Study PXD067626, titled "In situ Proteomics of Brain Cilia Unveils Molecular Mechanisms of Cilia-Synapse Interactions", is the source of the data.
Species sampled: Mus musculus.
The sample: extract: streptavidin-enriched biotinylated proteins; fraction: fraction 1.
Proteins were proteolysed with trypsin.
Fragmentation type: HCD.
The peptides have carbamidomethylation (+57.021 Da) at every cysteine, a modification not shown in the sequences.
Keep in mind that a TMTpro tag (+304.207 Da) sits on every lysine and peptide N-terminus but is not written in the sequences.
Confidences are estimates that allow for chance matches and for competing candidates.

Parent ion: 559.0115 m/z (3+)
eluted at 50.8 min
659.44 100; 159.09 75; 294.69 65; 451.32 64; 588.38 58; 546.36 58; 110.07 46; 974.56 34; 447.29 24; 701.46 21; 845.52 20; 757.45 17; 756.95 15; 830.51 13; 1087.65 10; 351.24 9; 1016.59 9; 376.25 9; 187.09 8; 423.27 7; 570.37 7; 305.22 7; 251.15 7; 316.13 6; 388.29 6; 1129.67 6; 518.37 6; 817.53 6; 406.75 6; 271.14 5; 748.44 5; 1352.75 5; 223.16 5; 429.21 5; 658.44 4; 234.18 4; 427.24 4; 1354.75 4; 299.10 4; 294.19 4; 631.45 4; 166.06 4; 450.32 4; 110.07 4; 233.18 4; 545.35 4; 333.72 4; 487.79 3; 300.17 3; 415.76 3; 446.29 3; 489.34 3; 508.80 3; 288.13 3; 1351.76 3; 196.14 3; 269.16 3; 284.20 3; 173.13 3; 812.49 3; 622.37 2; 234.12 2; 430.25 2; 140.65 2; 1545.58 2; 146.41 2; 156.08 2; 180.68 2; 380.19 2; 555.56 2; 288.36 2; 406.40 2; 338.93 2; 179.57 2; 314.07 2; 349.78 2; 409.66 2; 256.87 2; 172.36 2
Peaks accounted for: 110.07 [imm. H], 159.09 [imm. W], 223.16 [internal LH-CO], 251.15 [internal LH], 284.20 [internal AVL], 288.13 [internal WE-CO], 294.69 [y2²⁺], 300.17 [internal LW], 305.22 [tag ion], 316.13 [internal WE], 351.24 [y3²⁺], 376.25 [b1], 380.19 [internal ELH], 406.75 [y4-H2O²⁺], 415.76 [y4²⁺], 429.21 [internal LWE], 447.29 [b2], 451.32 [y1], 508.80 [y5²⁺], 518.37 [a3], 546.36 [b3], 570.37 [y2-H2O], 588.38 [y2], 631.45 [a4], 659.44 [b4], 701.46 [y3], 812.49 [y4-H2O], 817.53 [a5], 830.51 [y4], 845.52 [b5], 974.56 [b6], 1016.59 [y5], 1087.65 [b7], 1129.67 [y6]
Candidate: AAVLWELHK 99%
Formula: C67[13C]14H129N15[15N]4O18
Calculated mass: 1674.0114 Da
Error: +0.8 ppm
Bond coverage: 8 of 8
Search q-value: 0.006
Protein: Alcohol dehydrogenase 1 (Adh1, P00329)
Location: 12-20
Species: Mus musculus
Observed mass: 1674.013 Da
Order taken from the database: none